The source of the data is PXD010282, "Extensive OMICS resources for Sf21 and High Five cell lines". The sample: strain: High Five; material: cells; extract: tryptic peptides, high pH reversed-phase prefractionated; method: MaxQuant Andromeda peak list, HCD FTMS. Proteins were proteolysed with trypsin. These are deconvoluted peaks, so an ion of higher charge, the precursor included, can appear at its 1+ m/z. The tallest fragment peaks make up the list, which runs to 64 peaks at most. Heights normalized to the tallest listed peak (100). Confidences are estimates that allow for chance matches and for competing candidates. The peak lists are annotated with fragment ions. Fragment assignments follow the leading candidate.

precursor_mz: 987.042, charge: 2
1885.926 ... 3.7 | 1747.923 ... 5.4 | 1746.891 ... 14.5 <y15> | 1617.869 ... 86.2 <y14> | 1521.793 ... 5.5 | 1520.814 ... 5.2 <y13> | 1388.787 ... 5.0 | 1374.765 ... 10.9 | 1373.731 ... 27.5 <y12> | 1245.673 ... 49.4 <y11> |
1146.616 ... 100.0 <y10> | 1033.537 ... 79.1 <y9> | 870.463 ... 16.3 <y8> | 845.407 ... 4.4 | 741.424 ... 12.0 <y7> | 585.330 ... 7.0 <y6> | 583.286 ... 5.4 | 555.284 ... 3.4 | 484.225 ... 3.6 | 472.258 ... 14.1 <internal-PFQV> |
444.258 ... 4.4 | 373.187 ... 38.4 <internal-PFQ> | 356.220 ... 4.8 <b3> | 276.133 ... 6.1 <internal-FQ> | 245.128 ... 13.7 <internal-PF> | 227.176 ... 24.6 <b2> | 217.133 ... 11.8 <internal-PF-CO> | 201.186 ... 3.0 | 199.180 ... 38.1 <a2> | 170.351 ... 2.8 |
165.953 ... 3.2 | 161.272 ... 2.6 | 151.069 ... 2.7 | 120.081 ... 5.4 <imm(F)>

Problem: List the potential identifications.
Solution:
- LIEPFQVLYERPGELVA - near certain

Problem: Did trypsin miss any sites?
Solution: No site was missed.

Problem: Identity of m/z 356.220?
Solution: What appears at m/z 356.220 is b3, namely the first 3 residues (LIE), charge 1+.

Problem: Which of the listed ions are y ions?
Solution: y6, y7, y8, y9, y10, y11, y12, y13, y14 and y15.

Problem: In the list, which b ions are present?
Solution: b2 and b3.